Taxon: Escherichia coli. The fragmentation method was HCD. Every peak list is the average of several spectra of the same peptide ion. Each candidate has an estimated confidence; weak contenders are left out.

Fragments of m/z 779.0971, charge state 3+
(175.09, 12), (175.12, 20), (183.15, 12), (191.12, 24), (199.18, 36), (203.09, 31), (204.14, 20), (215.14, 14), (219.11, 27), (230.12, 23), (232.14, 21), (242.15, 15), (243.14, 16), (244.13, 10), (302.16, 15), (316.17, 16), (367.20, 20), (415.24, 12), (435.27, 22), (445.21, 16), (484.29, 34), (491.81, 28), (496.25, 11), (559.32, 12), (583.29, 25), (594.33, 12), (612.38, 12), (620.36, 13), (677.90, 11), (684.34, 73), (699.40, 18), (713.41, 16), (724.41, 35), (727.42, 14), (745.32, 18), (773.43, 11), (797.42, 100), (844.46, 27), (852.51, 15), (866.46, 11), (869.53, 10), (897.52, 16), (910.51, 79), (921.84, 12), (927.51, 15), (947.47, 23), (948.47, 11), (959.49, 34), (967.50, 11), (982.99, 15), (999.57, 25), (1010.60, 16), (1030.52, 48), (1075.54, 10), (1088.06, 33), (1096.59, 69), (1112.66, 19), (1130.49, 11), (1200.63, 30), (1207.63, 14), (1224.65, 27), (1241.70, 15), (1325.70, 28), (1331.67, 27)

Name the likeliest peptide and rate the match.
1. RDIVKDGILTQWLLTSYSAR [confident, 99%]

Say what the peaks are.
m/z 797.42: y7
m/z 910.51: y8
m/z 684.34: y6
m/z 1096.59: y9
m/z 484.29: b4
m/z 1325.70: y11
m/z 1224.65: y10
m/z 583.29: y5
m/z 230.12: internal TQ
m/z 175.12: y1
m/z 713.41: b12^2+
m/z 1010.60: b9
m/z 897.52: b8
m/z 727.42: b6
m/z 215.14: internal LT
m/z 1207.63: y10-NH3
m/z 620.36: b11^2+
m/z 612.38: b5
m/z 496.25: y4
m/z 773.43: p-NH3^3+
m/z 869.53: a8
m/z 244.13: internal KD

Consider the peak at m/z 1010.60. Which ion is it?
The ion b9 accounts for m/z 1010.60: the first 9 residues (RDIVKDGIL), charge 1+.

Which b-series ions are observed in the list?
b4, b5, b6, b8, b9, b11 and b12.

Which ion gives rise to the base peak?
The m/z 797.42 peak is y7, meaning the last 7 residues (LTSYSAR), charge 1+.